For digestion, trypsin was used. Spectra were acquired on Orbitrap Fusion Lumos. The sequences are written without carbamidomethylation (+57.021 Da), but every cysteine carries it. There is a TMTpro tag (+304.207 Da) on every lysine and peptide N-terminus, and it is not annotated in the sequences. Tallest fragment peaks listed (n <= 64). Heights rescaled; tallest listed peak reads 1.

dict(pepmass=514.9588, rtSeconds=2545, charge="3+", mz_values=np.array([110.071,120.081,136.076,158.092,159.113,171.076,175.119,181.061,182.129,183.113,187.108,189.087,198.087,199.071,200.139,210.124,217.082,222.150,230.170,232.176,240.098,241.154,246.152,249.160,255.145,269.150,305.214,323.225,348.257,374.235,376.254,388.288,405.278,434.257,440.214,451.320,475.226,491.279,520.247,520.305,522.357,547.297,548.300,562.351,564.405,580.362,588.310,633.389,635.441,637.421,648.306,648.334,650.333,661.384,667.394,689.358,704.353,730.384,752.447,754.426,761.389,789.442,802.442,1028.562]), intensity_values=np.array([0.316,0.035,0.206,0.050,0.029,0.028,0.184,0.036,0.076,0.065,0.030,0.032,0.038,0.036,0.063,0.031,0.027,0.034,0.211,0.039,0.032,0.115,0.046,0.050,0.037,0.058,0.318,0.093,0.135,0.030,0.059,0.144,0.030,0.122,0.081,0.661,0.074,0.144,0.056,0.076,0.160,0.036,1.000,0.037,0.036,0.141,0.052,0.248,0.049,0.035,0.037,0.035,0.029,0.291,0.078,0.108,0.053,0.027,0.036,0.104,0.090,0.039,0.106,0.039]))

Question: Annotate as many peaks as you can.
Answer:
y1 +K 451.32
y2 +E 580.36
y3 +S 667.39
y4 +S 754.43
b1 +E 434.26
b2 +G 491.28
b3 +G 548.30
b4 +I 661.38
b5 +Q 789.44
y2-18 562.35
a3 520.31
a4 633.39
cleaved tag 305.21

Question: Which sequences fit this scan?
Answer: EGGIQSSEK
Assignment confidence: 0.99
Alternatives: n/a

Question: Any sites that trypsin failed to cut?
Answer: Missed cleavages: none.

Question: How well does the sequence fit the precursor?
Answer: m/z calculated: 514.9588. Resulting error: 0.0 ppm.

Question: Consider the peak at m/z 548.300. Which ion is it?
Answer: For m/z 548.300, the assignment is b3: the first 3 residues (EGG), charge 1+.

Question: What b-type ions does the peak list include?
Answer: b1, b2, b3, b4 and b5.